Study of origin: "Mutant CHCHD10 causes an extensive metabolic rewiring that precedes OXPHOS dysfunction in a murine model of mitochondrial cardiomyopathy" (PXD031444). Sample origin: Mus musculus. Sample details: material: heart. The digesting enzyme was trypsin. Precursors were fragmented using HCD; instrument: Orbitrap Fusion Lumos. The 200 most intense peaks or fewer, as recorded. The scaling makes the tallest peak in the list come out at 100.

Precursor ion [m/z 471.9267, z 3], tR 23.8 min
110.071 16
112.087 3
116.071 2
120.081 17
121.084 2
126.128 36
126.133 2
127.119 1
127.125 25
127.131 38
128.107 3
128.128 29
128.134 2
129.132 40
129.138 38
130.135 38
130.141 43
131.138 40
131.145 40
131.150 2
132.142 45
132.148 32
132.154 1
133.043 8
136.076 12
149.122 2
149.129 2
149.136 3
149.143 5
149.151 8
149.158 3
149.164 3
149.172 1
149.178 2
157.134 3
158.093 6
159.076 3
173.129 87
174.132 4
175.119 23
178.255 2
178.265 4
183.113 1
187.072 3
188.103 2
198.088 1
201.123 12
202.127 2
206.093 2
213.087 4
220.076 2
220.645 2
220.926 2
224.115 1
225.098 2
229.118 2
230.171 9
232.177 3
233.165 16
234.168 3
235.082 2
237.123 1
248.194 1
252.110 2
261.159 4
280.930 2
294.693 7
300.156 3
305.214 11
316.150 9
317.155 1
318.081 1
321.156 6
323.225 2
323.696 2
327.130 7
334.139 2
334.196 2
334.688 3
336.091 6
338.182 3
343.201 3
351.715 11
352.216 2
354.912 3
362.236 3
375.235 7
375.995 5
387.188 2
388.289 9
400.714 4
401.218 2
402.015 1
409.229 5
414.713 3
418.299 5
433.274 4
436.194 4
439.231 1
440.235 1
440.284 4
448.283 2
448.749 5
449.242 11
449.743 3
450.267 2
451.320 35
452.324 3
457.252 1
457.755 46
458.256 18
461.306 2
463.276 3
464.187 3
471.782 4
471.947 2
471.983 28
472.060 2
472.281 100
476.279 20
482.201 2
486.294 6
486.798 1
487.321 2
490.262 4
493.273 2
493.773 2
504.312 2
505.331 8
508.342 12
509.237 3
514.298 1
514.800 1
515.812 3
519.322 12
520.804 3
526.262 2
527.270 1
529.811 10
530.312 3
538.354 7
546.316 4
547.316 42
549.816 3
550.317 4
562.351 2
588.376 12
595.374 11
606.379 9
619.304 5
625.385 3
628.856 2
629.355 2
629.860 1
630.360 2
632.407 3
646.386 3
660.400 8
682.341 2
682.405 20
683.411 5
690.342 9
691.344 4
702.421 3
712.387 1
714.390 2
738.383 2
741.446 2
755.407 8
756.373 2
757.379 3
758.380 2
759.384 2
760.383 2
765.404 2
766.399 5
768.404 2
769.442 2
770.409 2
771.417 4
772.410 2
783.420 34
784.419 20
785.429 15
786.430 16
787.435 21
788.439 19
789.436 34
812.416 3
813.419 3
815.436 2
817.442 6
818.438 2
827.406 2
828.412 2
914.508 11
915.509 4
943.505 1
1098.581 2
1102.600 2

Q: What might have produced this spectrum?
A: SLDAIPDNHK[TMTpro] - 99%

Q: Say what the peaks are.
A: 110.071 [imm(H)], 126.128 [tag reporter], 126.133 [tag reporter], 127.119 [tag reporter], 127.125 [tag reporter], 127.131 [tag reporter], 128.128 [tag reporter], 128.134 [tag reporter], 129.132 [tag reporter], 129.138 [tag reporter], 130.135 [tag reporter], 130.141 [tag reporter], 131.138 [tag reporter], 131.145 [tag reporter], 131.150 [tag reporter], 132.142 [tag reporter], 132.148 [tag reporter], 132.154 [tag reporter], 173.129 [a2], 174.132 [a2 M+1], 183.113 [b2-H2O], 201.123 [b2], 202.127 [b2 M+1], 294.693 [y2^2+], 300.156 [int LDA], 305.214 [tag ion], 316.150 [b3], 317.155 [b3 M+1], 327.130 [int PDN], 343.201 [y3-NH3^2+], 351.715 [y3^2+], 352.216 [y3^2+ M+1], 387.188 [b4], 400.714 [y4-NH3^2+], 401.218 [y4-NH3^2+ M+1], 409.229 [y4^2+], 448.749 [y5-H2O^2+], 449.242 [y5-NH3^2+], 449.743 [y5-NH3^2+ M+1], 451.320 [y1], 452.324 [y1 M+1], 457.755 [y5^2+], 458.256 [y5^2+ M+1], 464.187 [int PDNH], 514.298 [y6^2+], 514.800 [y6^2+ M+1], 549.816 [y7^2+], 550.317 [y7^2+ M+1], 588.376 [y2], 702.421 [y3], 817.442 [y4], 914.508 [y5], 915.509 [y5 M+1]

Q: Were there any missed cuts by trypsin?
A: No, none.

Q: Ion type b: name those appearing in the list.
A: b2, b3 and b4.

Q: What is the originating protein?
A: F-actin-capping protein subunit beta (Capzb, P47757), residues 245 to 254.